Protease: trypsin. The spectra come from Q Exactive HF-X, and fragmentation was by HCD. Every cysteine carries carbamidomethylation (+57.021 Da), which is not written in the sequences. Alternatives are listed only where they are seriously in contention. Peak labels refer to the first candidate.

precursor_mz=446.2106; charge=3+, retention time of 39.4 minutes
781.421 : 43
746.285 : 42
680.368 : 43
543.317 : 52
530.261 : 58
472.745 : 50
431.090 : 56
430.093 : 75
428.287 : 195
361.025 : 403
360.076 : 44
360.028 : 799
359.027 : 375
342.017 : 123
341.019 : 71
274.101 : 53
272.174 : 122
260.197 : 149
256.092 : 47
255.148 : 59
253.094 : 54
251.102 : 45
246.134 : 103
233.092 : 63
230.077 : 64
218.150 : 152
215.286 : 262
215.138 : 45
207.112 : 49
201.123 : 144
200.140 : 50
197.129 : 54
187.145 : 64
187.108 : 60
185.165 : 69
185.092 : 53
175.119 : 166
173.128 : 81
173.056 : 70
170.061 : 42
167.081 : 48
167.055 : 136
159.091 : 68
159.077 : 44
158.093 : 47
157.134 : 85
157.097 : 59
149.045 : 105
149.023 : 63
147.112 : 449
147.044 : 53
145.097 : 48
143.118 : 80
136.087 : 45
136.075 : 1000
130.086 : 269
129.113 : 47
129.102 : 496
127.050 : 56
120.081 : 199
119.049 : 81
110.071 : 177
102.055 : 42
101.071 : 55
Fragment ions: 147.112 = y1 +K, 218.150 = y2 +A, 428.287 = y4 +PL, 543.317 = y5 +D, 680.368 = y6 +H, 781.421 = y7 +T, 472.745 = y8²⁺ +Y, 530.261 = y9²⁺ +D, 129.102 = y1-H2O, 130.086 = y1-NH3, 200.140 = y2-H2O, 201.123 = y2-NH3, 110.071 = imm. H, 136.075 = imm. Y
Peptide candidates:
* YNDYTHDPLAK (confidence 0.99)
Modified residues: none; Formula: C60H85N15O20; Mass error: +0.3 ppm; Cleavages seen: 8 of 10